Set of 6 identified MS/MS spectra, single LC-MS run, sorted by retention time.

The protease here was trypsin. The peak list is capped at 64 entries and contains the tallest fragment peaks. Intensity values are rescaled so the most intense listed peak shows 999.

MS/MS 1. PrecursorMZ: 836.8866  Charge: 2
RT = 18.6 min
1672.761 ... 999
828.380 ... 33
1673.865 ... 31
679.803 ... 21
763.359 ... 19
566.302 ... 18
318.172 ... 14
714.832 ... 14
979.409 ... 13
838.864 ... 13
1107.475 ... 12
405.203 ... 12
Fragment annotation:
- y3 +NGK, 318.172
- y4 +S, 405.203
- y9, 979.409
- y10 +Q, 1107.475
- y13^2+ +AHL, 714.832
- y14^2+ +P, 763.359
- b5, 566.302
- p-NH3^2+, 828.380
- p, 1672.761
Match: FPAHLQQADMESNGK, 0.90
Share of listed intensity explained: 95%

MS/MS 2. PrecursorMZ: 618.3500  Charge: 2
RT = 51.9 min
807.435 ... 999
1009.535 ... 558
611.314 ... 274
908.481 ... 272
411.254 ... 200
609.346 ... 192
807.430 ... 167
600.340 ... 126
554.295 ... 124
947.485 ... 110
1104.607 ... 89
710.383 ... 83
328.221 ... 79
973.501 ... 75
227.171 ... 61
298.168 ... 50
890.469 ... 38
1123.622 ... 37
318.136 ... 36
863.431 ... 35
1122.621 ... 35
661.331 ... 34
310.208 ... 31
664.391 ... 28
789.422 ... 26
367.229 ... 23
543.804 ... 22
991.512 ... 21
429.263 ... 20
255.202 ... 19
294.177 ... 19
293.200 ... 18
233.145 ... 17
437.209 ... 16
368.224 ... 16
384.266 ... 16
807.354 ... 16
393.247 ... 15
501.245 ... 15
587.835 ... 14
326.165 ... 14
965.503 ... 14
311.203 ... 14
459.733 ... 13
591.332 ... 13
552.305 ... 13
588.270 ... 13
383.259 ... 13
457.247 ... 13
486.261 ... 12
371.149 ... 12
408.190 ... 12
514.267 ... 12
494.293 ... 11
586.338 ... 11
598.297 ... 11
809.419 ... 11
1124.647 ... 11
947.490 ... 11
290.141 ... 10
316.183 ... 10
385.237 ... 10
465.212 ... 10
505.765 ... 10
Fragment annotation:
- y2 +FK, 294.177
- y3 +Y, 457.247
- y4 +P, 554.295
- y5 +G, 611.314
- y6 +V, 710.383
- y7 +P, 807.435
- y8 +T, 908.481
- y9 +T, 1009.535
- y10 +L, 1122.621
- b2 +IL, 227.171
- b3 +T, 328.221
- b4 +T, 429.263
- y8-H2O, 890.469
- y9-H2O, 991.512
- y10-H2O, 1104.607
- b3-H2O, 310.208
- b4-H2O, 411.254
- b7-H2O, 664.391
- p-H2O^2+, 609.346
- int. LTT, 316.183
- int. PYF, 408.190
- int. GPYF, 465.212
- int. PVGPYF, 661.331
- y10 M+1, 1123.622
Match: ILTTPVGPYFK, 0.99
Share of listed intensity explained: 75%

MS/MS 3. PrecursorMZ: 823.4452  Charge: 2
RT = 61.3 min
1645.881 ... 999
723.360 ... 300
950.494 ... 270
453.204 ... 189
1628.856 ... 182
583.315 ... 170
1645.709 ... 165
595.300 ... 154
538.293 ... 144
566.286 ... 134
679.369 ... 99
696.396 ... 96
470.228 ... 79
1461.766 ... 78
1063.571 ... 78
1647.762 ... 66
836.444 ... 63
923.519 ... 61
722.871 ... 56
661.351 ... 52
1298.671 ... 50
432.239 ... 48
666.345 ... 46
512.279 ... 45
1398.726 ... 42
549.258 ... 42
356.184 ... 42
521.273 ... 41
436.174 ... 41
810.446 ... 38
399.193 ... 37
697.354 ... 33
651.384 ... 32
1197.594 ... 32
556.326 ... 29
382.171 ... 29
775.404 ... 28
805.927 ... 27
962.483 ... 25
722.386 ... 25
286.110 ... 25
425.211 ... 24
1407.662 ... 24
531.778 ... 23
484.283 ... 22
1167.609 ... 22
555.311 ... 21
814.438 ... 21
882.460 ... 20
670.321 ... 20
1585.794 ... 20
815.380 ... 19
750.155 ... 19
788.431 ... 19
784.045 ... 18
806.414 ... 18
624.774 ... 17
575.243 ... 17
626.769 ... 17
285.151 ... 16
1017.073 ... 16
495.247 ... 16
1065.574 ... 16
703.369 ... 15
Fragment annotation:
- y4, 432.239
- y5 +Y, 595.300
- y6 +A, 666.345
- y7 +G, 723.360
- y8 +L, 836.444
- y9 +N, 950.494
- y10 +I, 1063.571
- y14, 1461.766
- b4, 356.184
- b5 +N, 470.228
- b6 +L, 583.315
- b7 +I, 696.396
- b8 +N, 810.446
- b9 +L, 923.519
- y14-H2O^2+, 722.386
- y14-NH3^2+, 722.871
- b5-NH3, 453.204
- b6-NH3, 566.286
- b7-NH3, 679.369
- b12-NH3, 1197.594
- p-H2O^2+, 814.438
- p, 1645.881
- int. LGN, 285.151
- int. GNN, 286.110
- int. LGNN, 399.193
Match: ALGNNLINLGAYGEVK, 0.99
Share of listed intensity explained: 68%

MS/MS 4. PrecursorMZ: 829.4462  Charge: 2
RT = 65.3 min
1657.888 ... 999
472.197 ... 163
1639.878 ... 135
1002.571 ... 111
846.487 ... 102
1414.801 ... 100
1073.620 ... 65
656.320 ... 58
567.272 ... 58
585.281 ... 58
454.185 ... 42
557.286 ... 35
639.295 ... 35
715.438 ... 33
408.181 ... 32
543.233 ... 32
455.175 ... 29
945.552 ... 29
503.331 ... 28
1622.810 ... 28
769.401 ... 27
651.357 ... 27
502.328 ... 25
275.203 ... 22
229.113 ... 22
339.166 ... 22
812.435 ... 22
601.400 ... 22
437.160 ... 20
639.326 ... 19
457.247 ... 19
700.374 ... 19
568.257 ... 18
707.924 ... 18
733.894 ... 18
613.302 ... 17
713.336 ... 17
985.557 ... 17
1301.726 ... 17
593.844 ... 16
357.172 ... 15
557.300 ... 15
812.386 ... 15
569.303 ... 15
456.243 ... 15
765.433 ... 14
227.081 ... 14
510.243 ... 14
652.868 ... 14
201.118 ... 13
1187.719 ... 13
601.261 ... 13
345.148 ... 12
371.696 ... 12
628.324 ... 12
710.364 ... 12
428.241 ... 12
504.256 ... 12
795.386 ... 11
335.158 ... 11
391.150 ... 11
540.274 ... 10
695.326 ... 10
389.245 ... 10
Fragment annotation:
- y2 +KK, 275.203
- y3 +N, 389.245
- y4 +L, 502.328
- y5 +V, 601.400
- y6 +N, 715.438
- y7 +M, 846.487
- y8 +V, 945.552
- y9 +G, 1002.571
- y10 +A, 1073.620
- y11^2+ +I, 593.844
- y12 +D, 1301.726
- y12^2+, 651.357
- y13 +L, 1414.801
- b3 +ENL, 357.172
- b4 +D, 472.197
- b5 +I, 585.281
- b6 +A, 656.320
- b7 +G, 713.336
- y9-NH3, 985.557
- b3-H2O, 339.166
- b4-H2O, 454.185
- b4-NH3, 455.175
- b5-H2O, 567.272
- b5-NH3, 568.257
- b6-NH3, 639.295
- b7-H2O, 695.326
- b8-NH3, 795.386
- a5, 557.286
- a6, 628.324
- int. NLDI, 456.243
Match: ENLDIAGVMNVLNKK, 0.99
Share of listed intensity explained: 41%

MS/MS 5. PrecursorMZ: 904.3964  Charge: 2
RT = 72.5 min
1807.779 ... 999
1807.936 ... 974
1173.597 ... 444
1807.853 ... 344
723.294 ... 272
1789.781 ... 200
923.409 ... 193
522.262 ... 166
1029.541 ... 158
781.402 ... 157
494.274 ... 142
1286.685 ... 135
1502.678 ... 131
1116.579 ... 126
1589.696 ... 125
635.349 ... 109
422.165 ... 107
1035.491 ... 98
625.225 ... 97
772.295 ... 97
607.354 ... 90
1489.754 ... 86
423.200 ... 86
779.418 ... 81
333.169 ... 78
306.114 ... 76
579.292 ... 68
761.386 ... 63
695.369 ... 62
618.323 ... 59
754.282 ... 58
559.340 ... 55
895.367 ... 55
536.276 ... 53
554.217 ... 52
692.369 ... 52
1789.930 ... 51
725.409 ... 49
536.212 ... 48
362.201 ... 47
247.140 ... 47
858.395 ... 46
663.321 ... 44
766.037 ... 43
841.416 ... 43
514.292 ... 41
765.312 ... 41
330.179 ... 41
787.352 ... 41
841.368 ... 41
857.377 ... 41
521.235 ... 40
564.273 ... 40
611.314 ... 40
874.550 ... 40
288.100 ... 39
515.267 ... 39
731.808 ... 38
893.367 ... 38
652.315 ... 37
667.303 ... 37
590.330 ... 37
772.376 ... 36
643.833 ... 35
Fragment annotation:
- y3 +C[+57.0215]DK, 422.165
- y4 +V, 521.235
- y6 +SD, 723.294
- y8 +SL, 923.409
- y13, 1502.678
- y14 +S, 1589.696
- b3 +MSS, 306.114
- b6 +FGD, 625.225
- b7 +F, 772.295
- b3-H2O, 288.100
- b7-H2O, 754.282
- p, 1807.779
Match: MSSFGDFISLSDVC[+57.0215]DK, 0.99
Share of listed intensity explained: 31%

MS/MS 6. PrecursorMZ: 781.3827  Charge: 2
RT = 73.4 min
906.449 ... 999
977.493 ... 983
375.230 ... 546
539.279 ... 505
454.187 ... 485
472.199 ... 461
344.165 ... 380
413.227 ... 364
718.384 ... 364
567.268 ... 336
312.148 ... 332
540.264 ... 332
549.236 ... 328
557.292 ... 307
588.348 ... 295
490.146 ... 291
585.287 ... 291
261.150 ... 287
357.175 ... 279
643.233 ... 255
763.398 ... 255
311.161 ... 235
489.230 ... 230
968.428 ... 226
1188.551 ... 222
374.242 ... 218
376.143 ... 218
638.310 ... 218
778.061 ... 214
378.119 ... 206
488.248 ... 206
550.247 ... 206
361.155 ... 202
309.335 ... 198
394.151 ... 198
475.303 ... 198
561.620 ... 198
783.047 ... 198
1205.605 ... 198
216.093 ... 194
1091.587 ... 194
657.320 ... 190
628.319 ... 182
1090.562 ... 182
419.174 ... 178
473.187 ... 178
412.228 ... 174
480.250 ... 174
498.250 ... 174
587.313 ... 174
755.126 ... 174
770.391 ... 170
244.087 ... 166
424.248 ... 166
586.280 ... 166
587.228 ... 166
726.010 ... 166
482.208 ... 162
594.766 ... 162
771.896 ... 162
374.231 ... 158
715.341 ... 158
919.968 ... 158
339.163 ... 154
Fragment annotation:
- y3 +LNK, 374.242
- y6 +MNV, 718.384
- y8 +GM, 906.449
- y9 +A, 977.493
- y10 +I, 1090.562
- y11 +D, 1205.605
- b3 +ENL, 357.175
- b4 +D, 472.199
- b5 +I, 585.287
- b11, 1188.551
- b3-H2O, 339.163
- b4-H2O, 454.187
- b5-H2O, 567.268
- b6-H2O, 638.310
- a5, 557.292
Match: ENLDIAGMMNVLNK, 0.90
Share of listed intensity explained: 34%